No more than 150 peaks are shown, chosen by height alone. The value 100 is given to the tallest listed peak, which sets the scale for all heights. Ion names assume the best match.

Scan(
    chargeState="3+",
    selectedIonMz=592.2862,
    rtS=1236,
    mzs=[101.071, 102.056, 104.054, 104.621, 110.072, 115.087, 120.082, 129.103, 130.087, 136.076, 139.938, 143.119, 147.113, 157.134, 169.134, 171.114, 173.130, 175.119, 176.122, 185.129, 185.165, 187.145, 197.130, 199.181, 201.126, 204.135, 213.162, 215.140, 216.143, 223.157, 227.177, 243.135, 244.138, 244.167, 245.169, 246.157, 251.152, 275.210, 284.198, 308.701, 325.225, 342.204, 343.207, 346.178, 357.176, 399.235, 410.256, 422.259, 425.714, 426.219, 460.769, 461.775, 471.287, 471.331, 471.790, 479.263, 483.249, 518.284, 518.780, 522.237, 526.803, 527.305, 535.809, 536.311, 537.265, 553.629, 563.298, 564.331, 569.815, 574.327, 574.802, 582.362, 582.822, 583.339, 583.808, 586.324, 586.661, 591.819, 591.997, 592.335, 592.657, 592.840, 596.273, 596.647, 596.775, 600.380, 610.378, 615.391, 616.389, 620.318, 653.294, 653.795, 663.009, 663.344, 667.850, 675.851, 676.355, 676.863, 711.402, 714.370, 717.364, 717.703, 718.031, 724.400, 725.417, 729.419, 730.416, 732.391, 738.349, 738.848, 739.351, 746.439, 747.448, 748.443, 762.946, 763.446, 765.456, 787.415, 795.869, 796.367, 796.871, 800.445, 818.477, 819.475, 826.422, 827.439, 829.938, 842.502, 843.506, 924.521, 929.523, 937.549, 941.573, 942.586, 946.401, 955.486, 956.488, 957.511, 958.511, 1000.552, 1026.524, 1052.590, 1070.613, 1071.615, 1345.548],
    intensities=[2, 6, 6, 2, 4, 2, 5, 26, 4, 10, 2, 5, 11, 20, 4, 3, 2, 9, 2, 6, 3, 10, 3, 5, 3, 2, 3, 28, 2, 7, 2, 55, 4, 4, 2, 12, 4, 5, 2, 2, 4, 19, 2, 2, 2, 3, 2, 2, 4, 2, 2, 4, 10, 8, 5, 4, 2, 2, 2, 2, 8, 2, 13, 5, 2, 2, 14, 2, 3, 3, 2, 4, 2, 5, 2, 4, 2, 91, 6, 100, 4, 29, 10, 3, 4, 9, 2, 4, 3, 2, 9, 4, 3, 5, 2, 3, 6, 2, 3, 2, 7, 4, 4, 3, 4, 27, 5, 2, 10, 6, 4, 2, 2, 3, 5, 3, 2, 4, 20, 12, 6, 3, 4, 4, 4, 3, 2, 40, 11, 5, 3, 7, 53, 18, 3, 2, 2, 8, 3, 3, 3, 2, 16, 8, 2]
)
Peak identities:
ion	m/z
y1	175.12
y2	246.16
y7^2	425.71
y10^2	596.27
y11^2	653.29
y13^2	738.35
y14^2	795.87
b2	185.13
b4	357.18
b7-H2O	663.34
a2	157.13
immonium E	102.06
immonium F	120.08
y1 isotope	176.12
y7^2 isotope	426.22
y10^2 isotope	596.78
y11^2 isotope	653.80
y13^2 isotope	738.85
y13^2 2nd isotope	739.35
y14^2 isotope	796.37
y14^2 2nd isotope	796.87
Peptide call: AIDGINPEDEGFRDAR
Confidence: 90%
Alternative assignments: none in contention
PTMs: none
Calculated mass: 1773.8282 Da
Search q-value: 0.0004
Protein: Amidohydrolase (DEACI_0623, A0A8S0WMQ7)
Location: 96-111
Organism: Acididesulfobacillus acetoxydans
Observed mass: 1773.837 Da

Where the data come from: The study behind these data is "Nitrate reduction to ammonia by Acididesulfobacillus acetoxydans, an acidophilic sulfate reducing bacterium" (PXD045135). The sample was obtained from Acididesulfobacillus acetoxydans. Recorded for this sample: strain: DSM 29876; material: cells; medium: anoxic basal medium with glycerol and yeast extract; time: mid-exponential phase; treatment: nitrate as electron acceptor (20 mM nitrate). The digest was prepared with trypsin. Instrument: Orbitrap Exploris 480; fragmentation: HCD.